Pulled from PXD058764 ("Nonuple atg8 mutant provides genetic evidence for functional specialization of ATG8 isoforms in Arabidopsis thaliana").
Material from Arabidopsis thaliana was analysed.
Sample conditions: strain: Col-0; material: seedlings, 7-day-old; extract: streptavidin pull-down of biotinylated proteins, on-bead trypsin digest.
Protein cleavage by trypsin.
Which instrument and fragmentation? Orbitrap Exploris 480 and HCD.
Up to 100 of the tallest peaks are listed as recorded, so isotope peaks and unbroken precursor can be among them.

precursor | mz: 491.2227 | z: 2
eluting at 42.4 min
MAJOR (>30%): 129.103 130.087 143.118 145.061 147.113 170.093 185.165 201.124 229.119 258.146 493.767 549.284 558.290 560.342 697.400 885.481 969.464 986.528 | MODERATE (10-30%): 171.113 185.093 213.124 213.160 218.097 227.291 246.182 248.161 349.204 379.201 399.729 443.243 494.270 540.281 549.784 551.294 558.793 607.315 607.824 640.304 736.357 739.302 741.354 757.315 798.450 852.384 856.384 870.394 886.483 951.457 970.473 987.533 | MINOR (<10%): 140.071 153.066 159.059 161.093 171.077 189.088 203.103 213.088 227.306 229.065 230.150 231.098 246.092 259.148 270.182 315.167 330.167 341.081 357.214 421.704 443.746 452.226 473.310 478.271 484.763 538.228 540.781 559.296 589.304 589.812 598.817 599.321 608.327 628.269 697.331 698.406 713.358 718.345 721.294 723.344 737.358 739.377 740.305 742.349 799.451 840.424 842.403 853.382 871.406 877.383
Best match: NMEEVMTK (prob. 0.99)
Chemical formula: C39H68N10O15S2
Matched intensity: 20%
Bonds covered: 6 of 7
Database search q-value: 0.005
Order not fixed by the main ion series: N1-M2
Annotation:
y1	147.11
y2	248.16
y3	379.20
y4	478.27
y5	607.32
y6	736.36
b2	246.09
y1-H2O	129.10
y1-NH3	130.09
y2-H2O	230.15
y5-H2O	589.30
y6-H2O	718.35
b2-NH3	229.07
a2	218.10
y6 iso1	737.36